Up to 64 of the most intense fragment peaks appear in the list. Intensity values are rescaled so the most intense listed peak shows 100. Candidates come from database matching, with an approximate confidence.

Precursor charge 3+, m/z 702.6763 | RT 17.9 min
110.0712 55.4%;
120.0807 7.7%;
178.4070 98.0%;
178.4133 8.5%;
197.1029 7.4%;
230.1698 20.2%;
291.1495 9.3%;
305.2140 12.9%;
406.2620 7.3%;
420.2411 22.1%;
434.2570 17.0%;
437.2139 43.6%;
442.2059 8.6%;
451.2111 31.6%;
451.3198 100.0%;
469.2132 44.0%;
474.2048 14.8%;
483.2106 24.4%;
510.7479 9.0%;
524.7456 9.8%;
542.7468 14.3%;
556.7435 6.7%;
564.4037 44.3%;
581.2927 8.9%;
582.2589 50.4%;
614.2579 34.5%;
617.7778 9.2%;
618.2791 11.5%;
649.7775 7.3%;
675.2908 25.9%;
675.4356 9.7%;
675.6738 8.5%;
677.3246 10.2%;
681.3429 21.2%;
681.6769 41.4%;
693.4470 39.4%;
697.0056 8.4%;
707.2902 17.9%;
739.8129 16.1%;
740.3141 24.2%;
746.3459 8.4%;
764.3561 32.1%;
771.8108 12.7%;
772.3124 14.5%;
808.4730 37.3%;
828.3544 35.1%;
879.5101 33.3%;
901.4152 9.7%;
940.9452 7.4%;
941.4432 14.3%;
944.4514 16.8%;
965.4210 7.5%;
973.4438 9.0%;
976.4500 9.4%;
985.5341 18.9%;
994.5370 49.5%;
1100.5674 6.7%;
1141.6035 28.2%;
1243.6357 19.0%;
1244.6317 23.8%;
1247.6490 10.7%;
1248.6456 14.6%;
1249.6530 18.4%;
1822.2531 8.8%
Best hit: [TMTpro]-EM[Oxidation]C[Carbamidomethyl]SHFDADEIK[TMTpro]
Assignment confidence: high
Other candidates: -
Modifications: a TMTpro tag on the N-terminus, oxidation on M2, carbamidomethylation on C3 and a TMTpro tag on K12 | Calculated monoisotopic mass: 2105.0055 Da | Error: +0.8 ppm | Intensity explained: 53% | Backbone bonds with an ion: 10 of 11 | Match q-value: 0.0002 | Protein: Calcineurin subunit B type 1 (PPP3R1, P63098) | Residues: 10-21 | Observed mass: 2105.007 Da | Order not shown by the fragments: C3-S4
Marked peaks:
imm(H)	110.0712
imm(F)	120.0807
tag ion	305.2140
a1	406.2620
b1	434.2570
y1	451.3198
b5-H2O++	474.2048
b5++	483.2106
b6++	556.7435
y2	564.4037
b2	581.2927
b7++	614.2579
b8++	649.7775
y3-H2O	675.4356
b3-CH4SO	677.3246
parent-CH4SO+++	681.3429
parent-CH4SO+++ M+1	681.6769
y3	693.4470
parent-NH3+++	697.0056
b9++	707.2902
b4-CH4SO	764.3561
b10++	771.8108
b10++ M+1	772.3124
y4	808.4730
b4	828.3544
y5	879.5101
b5-CH4SO	901.4152
b5	965.4210
y6	994.5370
y7	1141.6035

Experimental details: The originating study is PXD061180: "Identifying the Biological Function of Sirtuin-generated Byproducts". This one is from Homo sapiens. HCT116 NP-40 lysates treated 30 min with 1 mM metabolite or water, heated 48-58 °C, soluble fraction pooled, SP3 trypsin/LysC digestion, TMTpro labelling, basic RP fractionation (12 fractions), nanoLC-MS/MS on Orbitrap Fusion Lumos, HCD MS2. Digest: trypsin. The peptide ions were fragmented by HCD; the mass spectrometer was Orbitrap Fusion Lumos.